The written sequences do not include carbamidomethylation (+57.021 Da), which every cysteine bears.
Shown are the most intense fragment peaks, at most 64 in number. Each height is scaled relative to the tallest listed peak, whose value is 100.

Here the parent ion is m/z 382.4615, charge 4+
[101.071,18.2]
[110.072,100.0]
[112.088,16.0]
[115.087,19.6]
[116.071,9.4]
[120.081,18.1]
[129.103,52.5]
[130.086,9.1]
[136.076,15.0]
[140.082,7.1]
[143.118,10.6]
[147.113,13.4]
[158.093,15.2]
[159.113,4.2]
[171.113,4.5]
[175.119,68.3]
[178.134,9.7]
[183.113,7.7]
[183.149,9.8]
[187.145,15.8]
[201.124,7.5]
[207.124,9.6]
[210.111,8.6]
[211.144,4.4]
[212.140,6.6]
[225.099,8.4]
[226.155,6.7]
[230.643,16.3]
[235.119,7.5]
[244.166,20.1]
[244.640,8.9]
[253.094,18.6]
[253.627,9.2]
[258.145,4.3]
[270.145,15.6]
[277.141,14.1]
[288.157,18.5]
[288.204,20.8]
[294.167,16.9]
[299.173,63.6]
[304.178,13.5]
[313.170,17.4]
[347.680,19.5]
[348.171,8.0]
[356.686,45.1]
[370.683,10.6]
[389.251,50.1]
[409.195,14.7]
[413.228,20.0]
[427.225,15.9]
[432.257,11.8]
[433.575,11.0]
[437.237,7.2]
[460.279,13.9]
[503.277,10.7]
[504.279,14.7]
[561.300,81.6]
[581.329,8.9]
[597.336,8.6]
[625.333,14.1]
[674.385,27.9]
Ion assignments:
* 175.12 = y1 +R
* 288.20 = y2 +L
* 389.25 = y3 +T
* 504.28 = y4 +D
* 561.30 = y5 +G
* 674.39 = y6 +I
* 503.28 = y9^2 +PPH
* 581.33 = y10^2 +R
* 433.58 = y11^3 +H
* 427.23 = b7^2
* 158.09 = y1-17
* 348.17 = b3-18
* 201.12 = a2
* 409.20 = internal-DHR
* 110.07 = immonium H
* 112.09 = immonium R-17
Plausible peptides:
* LDHRPPHIGDTLR	99%
Modified residues: none
Chemical formula: C66H107N23O19
Calculated mass: 1525.8114 Da
Precursor error: +3.6 ppm
Share of listed intensity explained: 41%
Bond coverage: 9 of 12
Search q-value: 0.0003
Source protein: C4a anaphylatoxin (LOC100059239, A0A9L0R7H5)
Residues: 477-489
Species: Equus caballus
Observed mass: 1525.817 Da

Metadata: The sample was taken from Equus caballus. Recorded for this sample: material: synovial fluid; extract: native (no depletion). Protease used: trypsin. Mass spectrometer: Q Exactive.